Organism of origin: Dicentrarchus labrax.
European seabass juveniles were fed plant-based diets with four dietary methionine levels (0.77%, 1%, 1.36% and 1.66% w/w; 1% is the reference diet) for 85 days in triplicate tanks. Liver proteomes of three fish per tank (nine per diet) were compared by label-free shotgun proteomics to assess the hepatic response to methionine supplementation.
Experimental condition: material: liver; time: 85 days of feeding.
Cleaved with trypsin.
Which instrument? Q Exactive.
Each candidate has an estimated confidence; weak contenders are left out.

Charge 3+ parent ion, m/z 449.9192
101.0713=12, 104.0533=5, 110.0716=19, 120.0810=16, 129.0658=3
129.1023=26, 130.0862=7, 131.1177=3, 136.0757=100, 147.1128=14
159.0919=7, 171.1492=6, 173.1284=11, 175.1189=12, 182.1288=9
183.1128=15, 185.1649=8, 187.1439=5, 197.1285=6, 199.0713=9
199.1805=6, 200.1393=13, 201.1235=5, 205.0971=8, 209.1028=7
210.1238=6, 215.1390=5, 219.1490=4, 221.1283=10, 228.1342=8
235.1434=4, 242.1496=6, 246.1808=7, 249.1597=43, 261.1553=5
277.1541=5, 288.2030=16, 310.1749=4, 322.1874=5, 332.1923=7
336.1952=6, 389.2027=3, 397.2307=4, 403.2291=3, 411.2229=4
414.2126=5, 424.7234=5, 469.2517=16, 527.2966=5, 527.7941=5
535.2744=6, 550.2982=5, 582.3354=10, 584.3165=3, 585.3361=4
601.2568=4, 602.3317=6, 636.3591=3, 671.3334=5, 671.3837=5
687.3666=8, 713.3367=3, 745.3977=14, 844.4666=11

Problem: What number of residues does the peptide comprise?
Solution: Residue count: 11.

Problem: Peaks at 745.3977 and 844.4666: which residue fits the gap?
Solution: gap=99.0689; residue=valine (V); residue mass=99.0684

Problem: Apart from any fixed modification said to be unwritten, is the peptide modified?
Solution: None.

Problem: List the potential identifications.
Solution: YIQVVYLHANK
Reliability: confident
Lower-ranked matches: none in contention

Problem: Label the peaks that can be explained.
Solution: 136.0757 imm(Y) | 249.1597 a2 | 129.1023 y1-H2O | 110.0716 imm(H) | 469.2517 y4 | 745.3977 y6 | 147.1128 y1 | 200.1393 internal QV-CO | 101.0713 imm(Q) | 844.4666 y7 | 582.3354 y5 | 228.1342 internal QV | 332.1923 y3 | 130.0862 y1-NH3 | 209.1028 internal HA | 242.1496 internal IQ | 261.1553 y2 | 277.1541 b2 | 322.1874 internal LHA | 414.2126 internal YLH | 585.3361 b5-H2O

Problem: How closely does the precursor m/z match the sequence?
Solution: We calculate m/z 449.9188, so the error is +0.8 ppm.